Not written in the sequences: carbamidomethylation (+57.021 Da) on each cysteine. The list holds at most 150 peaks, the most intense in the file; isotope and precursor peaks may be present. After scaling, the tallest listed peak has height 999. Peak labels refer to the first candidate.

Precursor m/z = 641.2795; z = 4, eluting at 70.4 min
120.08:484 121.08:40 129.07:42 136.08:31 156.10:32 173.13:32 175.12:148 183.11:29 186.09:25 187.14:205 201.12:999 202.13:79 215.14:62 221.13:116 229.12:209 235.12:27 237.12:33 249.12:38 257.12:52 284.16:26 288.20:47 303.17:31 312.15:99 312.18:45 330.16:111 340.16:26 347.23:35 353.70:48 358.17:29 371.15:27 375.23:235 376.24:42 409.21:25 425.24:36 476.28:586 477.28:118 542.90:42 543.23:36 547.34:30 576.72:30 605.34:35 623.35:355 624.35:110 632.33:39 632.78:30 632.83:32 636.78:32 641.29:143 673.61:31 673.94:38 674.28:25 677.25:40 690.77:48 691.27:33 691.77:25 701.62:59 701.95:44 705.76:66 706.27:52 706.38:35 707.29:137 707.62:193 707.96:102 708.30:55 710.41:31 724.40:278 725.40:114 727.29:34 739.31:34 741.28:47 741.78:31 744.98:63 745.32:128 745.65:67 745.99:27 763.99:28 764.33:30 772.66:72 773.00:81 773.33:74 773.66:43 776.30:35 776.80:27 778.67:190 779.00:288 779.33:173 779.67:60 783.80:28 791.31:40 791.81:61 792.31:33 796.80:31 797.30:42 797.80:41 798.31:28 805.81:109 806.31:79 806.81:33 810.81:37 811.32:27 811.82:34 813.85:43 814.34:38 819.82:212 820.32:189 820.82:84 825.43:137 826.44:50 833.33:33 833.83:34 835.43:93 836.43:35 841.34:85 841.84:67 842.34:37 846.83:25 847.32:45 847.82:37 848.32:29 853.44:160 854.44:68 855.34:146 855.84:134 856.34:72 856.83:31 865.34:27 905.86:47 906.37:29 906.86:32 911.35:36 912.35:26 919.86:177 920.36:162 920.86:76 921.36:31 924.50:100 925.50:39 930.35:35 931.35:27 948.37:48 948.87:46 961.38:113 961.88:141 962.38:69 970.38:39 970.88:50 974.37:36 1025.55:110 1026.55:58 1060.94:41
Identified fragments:
mz,ion
175.12,y1 +R
288.20,y2 +I
375.23,y3 +S
476.28,y4 +T
623.35,y5 +F
312.18,y5^2
724.40,y6 +T
853.44,y7 +E
813.85,y15^2
542.90,y15^3
673.61,y18^3 +YND
707.29,y19^3 +T
744.98,y20^3 +I
778.67,y21^3 +T
229.12,b2 +DI
330.16,b3 +T
690.77,b12^2
791.31,b14^2 +SN
819.82,b15^2 +G
855.34,b16^2 +A
919.86,b17^2 +E
970.38,b18^2 +T
605.34,y5-H2O
303.17,y5-H2O^2
706.38,y6-H2O
353.70,y6-H2O^2
835.43,y7-H2O
312.15,b3-H2O
425.24,b4-H2O
810.81,b15-H2O^2
846.83,b16-NH3^2
911.35,b17-NH3^2
961.38,b18-H2O^2
201.12,a2
636.78,parent-H2O^4
129.07,internal-GA
187.14,internal-IT-CO
215.14,internal-IT
221.13,internal-TF-CO
235.12,internal-PH
249.12,internal-TF
120.08,immonium F
136.08,immonium Y
121.08,immonium F isotope
202.13,a2 isotope
376.24,y3 isotope
477.28,y4 isotope
543.23,y15^3 isotope
624.35,y5 isotope
673.94,y18^3 isotope
674.28,y18^3 2nd isotope
691.27,b12^2 isotope
691.77,b12^2 2nd isotope
707.62,y19^3 isotope
707.96,y19^3 2nd isotope
708.30,y19^3 3rd isotope
725.40,y6 isotope
745.32,y20^3 isotope
745.65,y20^3 2nd isotope
745.99,y20^3 3rd isotope
779.00,y21^3 isotope
779.33,y21^3 2nd isotope
779.67,y21^3 3rd isotope
791.81,b14^2 isotope
792.31,b14^2 2nd isotope
811.32,b15-H2O^2 isotope
811.82,b15-H2O^2 2nd isotope
814.34,y15^2 isotope
820.32,b15^2 isotope
820.82,b15^2 2nd isotope
836.43,y7-H2O isotope
854.44,y7 isotope
855.84,b16^2 isotope
856.34,b16^2 2nd isotope
920.36,b17^2 isotope
920.86,b17^2 2nd isotope
921.36,b17^2 3rd isotope
961.88,b18-H2O^2 isotope
962.38,b18-H2O^2 2nd isotope
970.88,b18^2 isotope
Best candidate: DITITYNDPHGDSNGAETFTSIR, carrying a calcium ion in place of two protons (+37.947 Da) at an undetermined site (confidence 90%)
Protein: Uncharacterized protein (NVIE_016740, A0A060HS03); Taxon: Nitrososphaera viennensis

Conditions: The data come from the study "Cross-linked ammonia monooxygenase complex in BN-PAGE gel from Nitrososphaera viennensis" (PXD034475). Species of origin: Nitrososphaera viennensis EN76. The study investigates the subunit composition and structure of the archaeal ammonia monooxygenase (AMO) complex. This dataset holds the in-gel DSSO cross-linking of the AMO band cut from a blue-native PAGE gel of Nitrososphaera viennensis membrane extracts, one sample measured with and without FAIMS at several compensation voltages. Conditions of this sample: strain: EN76; material: membrane protein complex (ammonia monooxygenase band); treatment: DSSO cross-linking; medium: freshwater medium with ammonium chloride and pyruvate, continuous culture; extract: DDM membrane extract, BN-PAGE band 7. The digestion used trypsin. These are HCD spectra acquired on Q Exactive HF.